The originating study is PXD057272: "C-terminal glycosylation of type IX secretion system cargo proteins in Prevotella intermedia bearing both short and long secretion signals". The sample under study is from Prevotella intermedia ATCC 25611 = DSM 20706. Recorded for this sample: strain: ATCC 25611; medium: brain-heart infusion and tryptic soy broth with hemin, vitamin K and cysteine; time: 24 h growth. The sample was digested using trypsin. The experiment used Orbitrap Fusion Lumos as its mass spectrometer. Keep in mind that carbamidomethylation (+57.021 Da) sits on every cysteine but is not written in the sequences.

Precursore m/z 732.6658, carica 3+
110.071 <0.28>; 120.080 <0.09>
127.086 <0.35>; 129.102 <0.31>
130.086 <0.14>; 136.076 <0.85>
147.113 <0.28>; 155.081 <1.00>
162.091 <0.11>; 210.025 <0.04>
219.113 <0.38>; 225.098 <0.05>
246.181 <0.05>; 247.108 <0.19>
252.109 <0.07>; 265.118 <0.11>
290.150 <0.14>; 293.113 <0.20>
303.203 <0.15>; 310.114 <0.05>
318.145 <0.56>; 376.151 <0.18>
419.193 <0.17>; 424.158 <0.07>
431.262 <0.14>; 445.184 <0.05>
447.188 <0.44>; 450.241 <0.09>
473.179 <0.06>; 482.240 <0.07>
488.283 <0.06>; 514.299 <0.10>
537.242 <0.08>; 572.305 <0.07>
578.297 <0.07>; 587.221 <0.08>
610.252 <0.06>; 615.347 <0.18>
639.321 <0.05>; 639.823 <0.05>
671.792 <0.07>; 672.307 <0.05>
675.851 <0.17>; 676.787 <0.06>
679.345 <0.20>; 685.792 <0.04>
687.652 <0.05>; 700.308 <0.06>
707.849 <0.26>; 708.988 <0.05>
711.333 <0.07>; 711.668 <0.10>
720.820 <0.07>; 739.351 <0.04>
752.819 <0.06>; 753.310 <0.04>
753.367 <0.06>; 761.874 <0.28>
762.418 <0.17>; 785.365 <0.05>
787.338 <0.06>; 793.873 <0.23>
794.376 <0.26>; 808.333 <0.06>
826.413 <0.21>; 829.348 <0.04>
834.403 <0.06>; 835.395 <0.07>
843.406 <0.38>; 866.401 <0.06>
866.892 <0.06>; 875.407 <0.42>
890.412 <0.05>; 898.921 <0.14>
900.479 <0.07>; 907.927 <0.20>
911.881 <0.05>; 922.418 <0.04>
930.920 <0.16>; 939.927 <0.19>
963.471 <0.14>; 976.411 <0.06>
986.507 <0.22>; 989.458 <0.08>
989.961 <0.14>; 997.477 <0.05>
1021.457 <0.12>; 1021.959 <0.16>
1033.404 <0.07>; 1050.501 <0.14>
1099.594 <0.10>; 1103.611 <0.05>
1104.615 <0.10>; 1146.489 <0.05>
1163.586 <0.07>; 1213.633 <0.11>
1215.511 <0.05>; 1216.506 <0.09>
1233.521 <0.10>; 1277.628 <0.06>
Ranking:
#1 [+26.0157]-AGYEYGDHNLSHFTM[+15.9949]GAGVK, probability 85%
Modifications: an acetaldehyde adduct on the N-terminus and oxidation on M15
Calculated monoisotopic mass: 2194.9742 Da
Mass error: +0.6 ppm
Intensity explained: 81%
Bond coverage: 17 of 19
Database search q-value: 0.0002
Observed mass: 2194.976 Da
Peaks accounted for: 147.113 [y1], 246.181 [y2], 303.203 [y3], 431.262 [y5], 578.297 [y6], 679.345 [y7], 826.413 [y8], 963.471 [y9], 482.240 [y9^2+], 1050.501 [y10], 1163.586 [y11], 1277.628 [y12], 639.321 [y12^2+], 707.849 [y13^2+], 793.873 [y15^2+], 875.407 [y16^2+], 939.927 [y17^2+], 1021.457 [y18^2+], 155.081 [b2], 318.145 [b3], 447.188 [b4], 610.252 [b5], 1033.404 [b9], 1146.489 [b10], 1233.521 [b11], 685.792 [b12^2+], 911.881 [b16^2+], 129.102 [y1-H2O], 130.086 [y1-NH3], 514.299 [y6-CH4SO], 615.347 [y7-CH4SO], 762.418 [y8-CH4SO], 450.241 [y9-CH4SO^2+], 986.507 [y10-CH4SO], 1099.594 [y11-CH4SO], 1213.633 [y12-CH4SO], 675.851 [y13-CH4SO^2+], 761.874 [y15-CH4SO^2+], 785.365 [y15-NH3^2+], 843.406 [y16-CH4SO^2+], 866.401 [y16-H2O^2+], 866.892 [y16-NH3^2+], 907.927 [y17-CH4SO^2+], 930.920 [y17-H2O^2+], 989.458 [y18-CH4SO^2+], 1215.511 [b11-H2O], 676.787 [b12-H2O^2+], 127.086 [a2], 290.150 [a3], 419.193 [a4], 711.333 [precursor-CH4SO^3+], 225.098 [SH internal], 252.109 [HN internal], 265.118 [YE-CO internal], 293.113 [YE internal], 310.114 [GDH internal], 424.158 [GDHN internal], 473.179 [YGDH internal], 110.071 [immonium H], 120.080 [immonium F], 136.076 [immonium Y], 639.823 [y12^2+ iso1], 711.668 [precursor-CH4SO^3+ iso1], 794.376 [y15^2+ iso1], 989.961 [y18-CH4SO^2+ iso1], 1021.959 [y18^2+ iso1]